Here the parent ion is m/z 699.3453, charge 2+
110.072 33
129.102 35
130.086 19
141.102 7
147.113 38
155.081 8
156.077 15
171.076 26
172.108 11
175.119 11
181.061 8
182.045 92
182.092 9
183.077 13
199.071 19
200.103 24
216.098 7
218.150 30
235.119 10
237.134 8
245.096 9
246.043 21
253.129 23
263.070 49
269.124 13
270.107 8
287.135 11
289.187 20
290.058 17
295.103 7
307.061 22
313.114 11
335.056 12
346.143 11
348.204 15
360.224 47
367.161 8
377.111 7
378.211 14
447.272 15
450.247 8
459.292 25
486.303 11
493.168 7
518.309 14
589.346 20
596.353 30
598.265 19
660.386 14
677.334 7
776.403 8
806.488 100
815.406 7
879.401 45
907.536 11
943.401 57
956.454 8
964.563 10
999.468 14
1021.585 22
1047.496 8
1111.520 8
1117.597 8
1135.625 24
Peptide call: DM(ox)NGGTPLHVAAAK
Probability correct: 0.99
Close rivals: none
Modifications: oxidation on M2
Formula: C58H96N18O20S
Bonds covered: 11 of 13
Measured neutral mass: 1396.676 Da
Residues whose order the peaks leave open: D1-M2, P7-L8
Fragment annotation: y1 = 147.113, y2 = 218.150, y3 = 289.187, y4 = 360.224, y5 = 459.292, y6 = 596.353, y8 = 806.488, y9 = 907.536, y10 = 964.563, y11 = 1021.585, y12 = 1135.625, b2 = 263.070, b3 = 377.111, y1-H2O = 129.102, y1-NH3 = 130.086, b2-CH4SO = 199.071, b3-CH4SO = 313.114, int GGT = 216.098, int PLH = 348.204, int PLHV = 447.272, int PLHVA = 518.309, int PLHVAA = 589.346, immonium H = 110.072

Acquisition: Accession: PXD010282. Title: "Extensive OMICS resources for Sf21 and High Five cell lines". Species in the dataset: Spodoptera frugiperda and Trichoplusia ni. Recorded for this sample: strain: Sf21; material: cells; extract: tryptic peptides, high pH reversed-phase prefractionated; method: MaxQuant Andromeda peak list, HCD FTMS. Proteins were digested with trypsin. Peaks come from MaxQuant's processed lists, in which most multiply charged fragments are given as 1+.